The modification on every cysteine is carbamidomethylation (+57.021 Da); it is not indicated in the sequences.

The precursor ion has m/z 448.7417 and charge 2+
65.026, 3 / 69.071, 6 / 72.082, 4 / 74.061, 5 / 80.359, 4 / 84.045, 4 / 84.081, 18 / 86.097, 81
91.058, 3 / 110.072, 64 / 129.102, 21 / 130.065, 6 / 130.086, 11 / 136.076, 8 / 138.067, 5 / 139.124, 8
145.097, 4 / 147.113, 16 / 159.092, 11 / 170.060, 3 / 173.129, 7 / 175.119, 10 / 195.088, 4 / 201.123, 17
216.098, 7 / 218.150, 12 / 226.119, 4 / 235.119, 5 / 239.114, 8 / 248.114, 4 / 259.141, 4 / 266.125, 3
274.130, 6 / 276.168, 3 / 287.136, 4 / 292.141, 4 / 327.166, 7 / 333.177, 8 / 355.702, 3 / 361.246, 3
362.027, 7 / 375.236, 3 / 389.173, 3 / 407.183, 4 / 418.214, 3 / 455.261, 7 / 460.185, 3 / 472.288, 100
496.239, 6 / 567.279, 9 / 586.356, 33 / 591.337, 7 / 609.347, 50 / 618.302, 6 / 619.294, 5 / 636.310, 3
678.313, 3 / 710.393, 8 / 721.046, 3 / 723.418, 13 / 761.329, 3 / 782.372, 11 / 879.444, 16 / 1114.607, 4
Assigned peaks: {"72.082": "immonium V", "74.061": "immonium T", "110.072": "immonium H", "159.092": "immonium W", "175.119": "y1", "259.141": "y2-NH3", "276.168": "y2", "355.702": "y6²⁺", "375.236": "y3", "407.183": "b3-H2O", "455.261": "y4-NH3", "472.288": "y4", "591.337": "y5-H2O", "609.347": "y5", "710.393": "y6"}
Top hit: WTHPVTR
Confidence: very strong, 99%
Modified residues: none; Cleavages seen: 6 of 6; Stretches of unproven order: none

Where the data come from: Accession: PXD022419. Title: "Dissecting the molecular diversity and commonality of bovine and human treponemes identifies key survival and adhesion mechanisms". Proteins were cut into peptides with trypsin. Instrument | Q Exactive.